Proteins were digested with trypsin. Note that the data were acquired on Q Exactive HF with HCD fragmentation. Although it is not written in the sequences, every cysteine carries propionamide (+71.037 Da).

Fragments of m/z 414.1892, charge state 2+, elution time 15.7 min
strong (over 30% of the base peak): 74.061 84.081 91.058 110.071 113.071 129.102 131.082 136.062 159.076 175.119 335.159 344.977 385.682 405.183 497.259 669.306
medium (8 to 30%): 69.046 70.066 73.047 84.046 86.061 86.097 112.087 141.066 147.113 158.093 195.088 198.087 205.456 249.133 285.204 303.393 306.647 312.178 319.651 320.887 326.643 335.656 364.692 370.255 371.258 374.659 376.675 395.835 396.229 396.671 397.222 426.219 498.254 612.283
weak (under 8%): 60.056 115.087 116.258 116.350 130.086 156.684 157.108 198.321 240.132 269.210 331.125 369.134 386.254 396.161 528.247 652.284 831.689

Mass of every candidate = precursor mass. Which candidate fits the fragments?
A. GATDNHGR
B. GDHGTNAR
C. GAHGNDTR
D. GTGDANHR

D, GTGDANHR. Matched b and y ions by option: 2 for A, 2 for B, 2 for C and 12 for D.

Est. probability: 0.90
Ions assigned: y1 (175.119), y2 (312.178), y3 (426.219), y4 (497.259), y4++ (249.133), y5 (612.283), y5++ (306.647), y6 (669.306), y6++ (335.159), y7++ (385.682), b2 (159.076), b4 (331.125), y1-H2O (157.108), y1-NH3 (158.093), y6-NH3 (652.284), y6-NH3++ (326.643), y7-H2O++ (376.675), b2-H2O (141.066), b3-H2O (198.087), a2 (131.082), p-H2O++ (405.183), T immonium (74.061), H immonium (110.071), R-NH3 immonium (112.087)